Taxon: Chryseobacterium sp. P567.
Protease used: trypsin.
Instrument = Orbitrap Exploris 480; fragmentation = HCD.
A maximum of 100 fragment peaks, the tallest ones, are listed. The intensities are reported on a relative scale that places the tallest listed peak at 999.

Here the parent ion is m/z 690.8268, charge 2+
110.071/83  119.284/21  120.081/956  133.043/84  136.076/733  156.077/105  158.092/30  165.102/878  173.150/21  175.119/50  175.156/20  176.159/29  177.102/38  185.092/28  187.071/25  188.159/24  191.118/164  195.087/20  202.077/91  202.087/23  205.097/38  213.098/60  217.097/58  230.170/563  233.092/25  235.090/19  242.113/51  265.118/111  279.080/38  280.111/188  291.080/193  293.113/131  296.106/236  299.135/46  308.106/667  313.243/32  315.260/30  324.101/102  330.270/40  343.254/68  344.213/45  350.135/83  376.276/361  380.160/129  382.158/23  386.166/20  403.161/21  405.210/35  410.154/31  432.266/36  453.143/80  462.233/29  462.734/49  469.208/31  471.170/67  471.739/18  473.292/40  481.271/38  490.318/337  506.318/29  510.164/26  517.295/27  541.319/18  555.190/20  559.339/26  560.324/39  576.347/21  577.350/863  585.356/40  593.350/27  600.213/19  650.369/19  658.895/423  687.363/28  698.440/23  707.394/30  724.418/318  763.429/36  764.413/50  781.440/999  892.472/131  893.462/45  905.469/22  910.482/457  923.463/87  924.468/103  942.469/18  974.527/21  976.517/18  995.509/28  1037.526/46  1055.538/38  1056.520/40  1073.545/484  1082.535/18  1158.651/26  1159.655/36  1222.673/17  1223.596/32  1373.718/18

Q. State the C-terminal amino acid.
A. Lysine, K.

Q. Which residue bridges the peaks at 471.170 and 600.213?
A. Observed 129.043, residue mass 129.043, matched to glutamate (E).

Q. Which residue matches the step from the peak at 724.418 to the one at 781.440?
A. Measured gap 57.022 versus residue mass 57.021: a match to glycine (G).

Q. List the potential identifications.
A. FC[Carbamidomethyl]YEGFSNK[TMT6plex]
Confidence: 0.99

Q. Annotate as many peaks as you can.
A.
y5	781.440
immonium F	120.081
y3	577.350
immonium Y	136.076
b2	308.106
tag ion	230.170
y7	1073.545
y6	910.482
y1	376.276
y2	490.318
y4	724.418
int. C[Carbamidomethyl]Y-CO	296.106
a2	280.111
int. YE	293.113
y6-H2O	892.472
int. YE-CO	265.118
int. C[Carbamidomethyl]Y	324.101
immonium C(cam)	133.043
int. YEG	350.135
int. C[Carbamidomethyl]YE	453.143
b3	471.170
y5-NH3	764.413
y6-NH3	893.462
y2-NH3	473.292
y7-NH3	1056.520
y3-NH3	560.324
int. GF-CO	177.102
y7-H2O	1055.538
int. GF	205.097
y5-H2O	763.429
y4-NH3	707.394
y3-H2O	559.339
int. C[Carbamidomethyl]YEG	510.164
int. EG	187.071
b4	600.213

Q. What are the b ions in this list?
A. b2, b3 and b4.

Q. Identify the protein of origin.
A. DNA-binding response regulator (EG352_20430, A0AAD0YZ03, Chryseobacterium indologenes), residues 169 to 177; number of other genes with the same peptide: 4.

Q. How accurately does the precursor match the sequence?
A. Error in ppm: +0.6 (calculated m/z 690.8264).